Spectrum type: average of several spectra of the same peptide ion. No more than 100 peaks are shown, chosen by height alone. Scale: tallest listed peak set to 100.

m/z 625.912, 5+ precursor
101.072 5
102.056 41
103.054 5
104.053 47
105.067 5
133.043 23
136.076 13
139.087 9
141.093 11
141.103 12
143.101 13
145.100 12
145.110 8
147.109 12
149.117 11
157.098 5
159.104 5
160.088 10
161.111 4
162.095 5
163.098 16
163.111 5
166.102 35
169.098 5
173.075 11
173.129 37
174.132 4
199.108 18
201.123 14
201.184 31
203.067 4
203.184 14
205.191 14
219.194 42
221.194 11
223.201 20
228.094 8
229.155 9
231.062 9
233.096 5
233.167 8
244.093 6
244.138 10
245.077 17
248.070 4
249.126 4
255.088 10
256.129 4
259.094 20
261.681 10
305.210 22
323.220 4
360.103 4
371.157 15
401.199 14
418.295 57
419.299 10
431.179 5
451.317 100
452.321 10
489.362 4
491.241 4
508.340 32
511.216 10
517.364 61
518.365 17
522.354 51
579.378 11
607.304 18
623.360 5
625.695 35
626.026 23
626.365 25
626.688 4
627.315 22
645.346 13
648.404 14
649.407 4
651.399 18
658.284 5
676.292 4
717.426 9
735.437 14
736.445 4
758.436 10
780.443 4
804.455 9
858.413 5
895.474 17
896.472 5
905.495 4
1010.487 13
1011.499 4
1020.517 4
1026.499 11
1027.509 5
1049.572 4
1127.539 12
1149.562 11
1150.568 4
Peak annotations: 451.317 y1+; 522.354 y2+; 261.681 y2++; 651.399 y3+; 780.443 y4+; 1010.487 y6+; 418.295 b1+; 517.364 b2+; 648.404 b3+; 735.437 b4+; 895.474 b5+; 1026.499 b6+; 717.426 b4-H2O+; 489.362 a2+; 256.129 int. PAS; 360.103 int. DDE; 371.157 int. PASD; 431.179 int. SIDD; 102.056 imm. E; 104.053 imm. M; 133.043 imm. C(cam); 305.210 tag ion; 419.299 b1+ isotope; 452.321 y1+ isotope; 518.365 b2+ isotope; 649.407 b3+ isotope; 736.445 b4+ isotope; 896.472 b5+ isotope; 1011.499 y6+ isotope; 1027.509 b6+ isotope
Sequences that fit:
1. [+304.2054]-LVMSC[+57.0215]MTPASDGTFISIDDEEAK[+304.2054] (prob. 99%)
Modified residues: an iTRAQ 8-plex tag on the N-terminus, carbamidomethylation on C5 and an iTRAQ 8-plex tag on K23; Chemical formula: C119[13C]14H217N31[15N]2O46S3; Calculated mass: 3124.5228 Da; Matched intensity: 42%; Protein: NADH-quinone oxidoreductase subunit G (nuoG, P33602); Location: 63-85

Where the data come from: Sample origin: Escherichia coli. Dissociation method: HCD.